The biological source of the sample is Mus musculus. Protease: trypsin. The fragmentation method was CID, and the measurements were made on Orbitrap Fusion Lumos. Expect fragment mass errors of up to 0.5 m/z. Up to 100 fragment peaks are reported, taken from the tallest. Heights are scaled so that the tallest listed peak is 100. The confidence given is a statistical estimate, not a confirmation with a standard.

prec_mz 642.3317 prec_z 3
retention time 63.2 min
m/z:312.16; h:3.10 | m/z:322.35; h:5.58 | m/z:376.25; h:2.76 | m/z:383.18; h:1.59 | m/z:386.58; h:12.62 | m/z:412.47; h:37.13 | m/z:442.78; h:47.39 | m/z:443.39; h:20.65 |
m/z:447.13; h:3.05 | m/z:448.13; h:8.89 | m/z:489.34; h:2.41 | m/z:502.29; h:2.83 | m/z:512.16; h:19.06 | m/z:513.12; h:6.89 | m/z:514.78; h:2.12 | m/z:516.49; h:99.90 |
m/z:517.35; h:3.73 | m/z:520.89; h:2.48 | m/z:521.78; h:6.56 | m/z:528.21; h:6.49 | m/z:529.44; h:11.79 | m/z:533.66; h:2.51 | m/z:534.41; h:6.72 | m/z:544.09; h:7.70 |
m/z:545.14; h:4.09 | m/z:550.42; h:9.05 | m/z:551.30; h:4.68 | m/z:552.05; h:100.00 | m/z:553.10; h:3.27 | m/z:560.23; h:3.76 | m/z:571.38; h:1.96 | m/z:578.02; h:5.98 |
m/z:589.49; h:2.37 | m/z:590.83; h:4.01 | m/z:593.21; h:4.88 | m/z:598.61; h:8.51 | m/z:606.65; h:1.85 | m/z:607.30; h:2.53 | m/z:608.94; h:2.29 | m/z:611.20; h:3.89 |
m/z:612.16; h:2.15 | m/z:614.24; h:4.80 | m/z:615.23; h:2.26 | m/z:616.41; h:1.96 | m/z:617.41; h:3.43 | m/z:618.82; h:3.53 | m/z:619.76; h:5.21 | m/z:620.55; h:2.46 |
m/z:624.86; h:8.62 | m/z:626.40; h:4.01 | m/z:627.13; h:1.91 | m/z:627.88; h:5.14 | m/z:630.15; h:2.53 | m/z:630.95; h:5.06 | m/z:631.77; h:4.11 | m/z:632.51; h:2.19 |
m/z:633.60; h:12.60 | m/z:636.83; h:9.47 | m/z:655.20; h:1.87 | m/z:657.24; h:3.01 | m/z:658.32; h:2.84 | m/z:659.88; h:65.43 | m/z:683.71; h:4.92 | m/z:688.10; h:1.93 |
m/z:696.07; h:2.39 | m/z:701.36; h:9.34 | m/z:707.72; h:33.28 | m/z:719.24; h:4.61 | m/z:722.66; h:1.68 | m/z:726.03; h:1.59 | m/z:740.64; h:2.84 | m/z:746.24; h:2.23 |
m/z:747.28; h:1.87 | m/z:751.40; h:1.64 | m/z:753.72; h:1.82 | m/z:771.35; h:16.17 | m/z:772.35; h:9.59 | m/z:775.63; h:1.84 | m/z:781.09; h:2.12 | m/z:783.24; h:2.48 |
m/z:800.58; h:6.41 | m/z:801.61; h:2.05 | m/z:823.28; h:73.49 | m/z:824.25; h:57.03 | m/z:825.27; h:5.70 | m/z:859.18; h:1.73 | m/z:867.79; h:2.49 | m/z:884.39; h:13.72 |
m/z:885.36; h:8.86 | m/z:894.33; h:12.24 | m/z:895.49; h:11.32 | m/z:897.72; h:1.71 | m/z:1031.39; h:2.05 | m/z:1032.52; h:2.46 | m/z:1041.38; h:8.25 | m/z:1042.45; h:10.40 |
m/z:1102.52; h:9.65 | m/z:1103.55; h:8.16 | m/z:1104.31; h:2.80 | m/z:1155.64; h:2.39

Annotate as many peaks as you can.
y4 512.16
y5 +V 611.20
y7 +PD 823.28
y8 +A 894.33
y8^2 448.13
y9 +F 1041.38
b6 771.35
b7 +I 884.39
b7^2 442.78
b8^2 +F 516.49
b9 +A 1102.52
b9^2 552.05
b12^2 +PDV 707.72
y5-H2O 593.21
y4 iso1 513.12
b6 iso1 772.35
b9 iso1 1103.55

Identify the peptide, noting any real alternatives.
[+229.1629]-GGAEVQIFAPDVPQMH 0.99